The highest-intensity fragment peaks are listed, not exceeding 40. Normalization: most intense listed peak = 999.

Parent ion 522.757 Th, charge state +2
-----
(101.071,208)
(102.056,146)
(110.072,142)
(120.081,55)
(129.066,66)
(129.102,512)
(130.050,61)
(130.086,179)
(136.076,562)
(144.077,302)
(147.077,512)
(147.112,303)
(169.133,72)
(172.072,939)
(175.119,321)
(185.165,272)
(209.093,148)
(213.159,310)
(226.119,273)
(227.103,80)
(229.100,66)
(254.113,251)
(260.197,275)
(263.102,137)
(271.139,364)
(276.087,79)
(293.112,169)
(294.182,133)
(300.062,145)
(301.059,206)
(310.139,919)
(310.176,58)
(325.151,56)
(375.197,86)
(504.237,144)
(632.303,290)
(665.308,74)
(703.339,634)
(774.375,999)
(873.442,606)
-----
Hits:
1. [+43.0058]-QVAAQEAER, 75%
Peak annotations:
y1 175.119
y3 375.197
y4 504.237
y5 632.303
y6 703.339
y7 774.375
y8 873.442
b1 172.072
b2 271.139
b2-NH3 254.113
b3-NH3 325.151
a1 144.077
imm Q 101.071
imm E 102.056

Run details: Digestion was done with trypsin. Measurements were performed with Q Exactive as the instrument.